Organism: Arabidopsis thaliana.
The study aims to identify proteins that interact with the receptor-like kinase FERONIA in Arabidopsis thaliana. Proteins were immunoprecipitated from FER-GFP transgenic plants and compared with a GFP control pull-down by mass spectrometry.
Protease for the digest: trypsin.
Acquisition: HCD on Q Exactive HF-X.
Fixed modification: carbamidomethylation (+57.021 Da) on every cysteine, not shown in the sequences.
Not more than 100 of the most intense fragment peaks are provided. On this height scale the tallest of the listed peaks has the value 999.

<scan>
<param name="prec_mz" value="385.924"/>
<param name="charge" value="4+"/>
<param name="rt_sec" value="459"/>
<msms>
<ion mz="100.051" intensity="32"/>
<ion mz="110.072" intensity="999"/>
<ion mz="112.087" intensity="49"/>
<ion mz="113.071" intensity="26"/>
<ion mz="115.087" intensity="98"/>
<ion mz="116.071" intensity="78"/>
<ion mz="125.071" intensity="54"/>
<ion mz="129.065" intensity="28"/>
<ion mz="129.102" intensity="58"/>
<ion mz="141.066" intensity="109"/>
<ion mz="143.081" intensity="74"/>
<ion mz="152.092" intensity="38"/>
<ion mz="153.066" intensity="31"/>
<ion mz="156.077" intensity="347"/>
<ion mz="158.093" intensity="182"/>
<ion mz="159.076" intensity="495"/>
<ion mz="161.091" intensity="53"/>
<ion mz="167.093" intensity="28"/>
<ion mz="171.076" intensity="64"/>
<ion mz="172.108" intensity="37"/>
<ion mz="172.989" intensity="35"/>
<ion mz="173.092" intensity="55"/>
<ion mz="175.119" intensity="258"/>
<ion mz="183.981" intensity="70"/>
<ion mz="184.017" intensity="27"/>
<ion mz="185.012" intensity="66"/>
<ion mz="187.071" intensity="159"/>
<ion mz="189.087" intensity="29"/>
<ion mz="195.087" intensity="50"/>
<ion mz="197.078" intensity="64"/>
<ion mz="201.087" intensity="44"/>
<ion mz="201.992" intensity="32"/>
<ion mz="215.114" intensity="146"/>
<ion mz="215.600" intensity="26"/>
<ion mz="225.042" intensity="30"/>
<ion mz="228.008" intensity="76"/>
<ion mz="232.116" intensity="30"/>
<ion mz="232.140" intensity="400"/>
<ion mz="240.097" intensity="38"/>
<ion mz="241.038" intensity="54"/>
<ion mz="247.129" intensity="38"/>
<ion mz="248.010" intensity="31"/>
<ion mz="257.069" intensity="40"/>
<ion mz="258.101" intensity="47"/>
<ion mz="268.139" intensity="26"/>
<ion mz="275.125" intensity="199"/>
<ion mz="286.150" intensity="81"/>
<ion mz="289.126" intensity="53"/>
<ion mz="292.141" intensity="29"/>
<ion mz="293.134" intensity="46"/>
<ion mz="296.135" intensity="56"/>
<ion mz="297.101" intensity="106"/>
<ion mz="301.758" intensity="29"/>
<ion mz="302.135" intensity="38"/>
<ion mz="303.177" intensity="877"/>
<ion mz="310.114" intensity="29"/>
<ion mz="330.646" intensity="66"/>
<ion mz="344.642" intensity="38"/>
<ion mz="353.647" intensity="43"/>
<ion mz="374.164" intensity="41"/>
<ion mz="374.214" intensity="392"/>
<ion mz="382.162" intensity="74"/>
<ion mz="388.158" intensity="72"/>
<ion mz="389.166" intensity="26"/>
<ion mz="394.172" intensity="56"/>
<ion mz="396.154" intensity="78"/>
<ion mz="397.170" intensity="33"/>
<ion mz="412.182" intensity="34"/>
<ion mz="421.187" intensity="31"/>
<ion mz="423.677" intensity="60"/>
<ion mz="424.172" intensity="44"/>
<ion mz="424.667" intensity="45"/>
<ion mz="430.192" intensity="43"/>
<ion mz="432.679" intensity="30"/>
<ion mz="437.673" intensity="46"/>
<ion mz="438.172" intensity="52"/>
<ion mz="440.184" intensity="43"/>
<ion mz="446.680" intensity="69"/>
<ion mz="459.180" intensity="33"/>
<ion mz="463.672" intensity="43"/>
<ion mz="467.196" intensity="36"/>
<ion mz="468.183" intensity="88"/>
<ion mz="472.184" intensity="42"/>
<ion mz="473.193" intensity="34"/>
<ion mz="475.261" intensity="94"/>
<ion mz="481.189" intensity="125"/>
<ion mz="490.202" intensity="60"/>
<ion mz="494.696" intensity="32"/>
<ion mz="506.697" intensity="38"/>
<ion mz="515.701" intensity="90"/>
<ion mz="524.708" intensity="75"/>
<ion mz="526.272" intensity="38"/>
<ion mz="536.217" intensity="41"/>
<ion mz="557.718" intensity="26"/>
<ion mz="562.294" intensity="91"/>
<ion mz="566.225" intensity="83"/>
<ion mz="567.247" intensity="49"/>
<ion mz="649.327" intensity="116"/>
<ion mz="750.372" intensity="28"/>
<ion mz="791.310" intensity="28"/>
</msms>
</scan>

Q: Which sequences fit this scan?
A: DADGHGTHTSSTAAGR (confidence 0.99)

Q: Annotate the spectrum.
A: imm. H = 110.072 | imm. R-NH3 = 112.087 | int AA-CO = 115.087 | int AG = 129.065 | int AA = 143.081 | y3 2+ = 152.092 | y1-NH3 = 158.093 | a2 = 159.076 | int TS-CO = 161.091 | int GH-CO = 167.093 | int TS-H2O = 171.076 | int TA = 173.092 | y1 = 175.119 | b2 = 187.071 | int TS = 189.087 | int GH = 195.087 | y2-NH3 = 215.114 | y2 = 232.140 | y3-NH3 = 286.150 | int HGT = 296.135 | y3 = 303.177 | int DGH = 310.114 | y4 = 374.214 | b8 2+ = 396.154 | b9-H2O 2+ = 437.673 | b9 2+ = 446.680 | y5 = 475.261 | b10-H2O 2+ = 481.189 | b11-H2O 2+ = 524.708 | y6 = 562.294 | y7 = 649.327 | y8 = 750.372 | b8 = 791.310

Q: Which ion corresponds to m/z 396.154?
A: m/z 396.154 = b8 2+; the first 8 residues (DADGHGTH), charge 2+.

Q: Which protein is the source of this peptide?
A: Subtilisin-like protease SBT1.6 (SBT1.6, O49607), residues 201 to 216.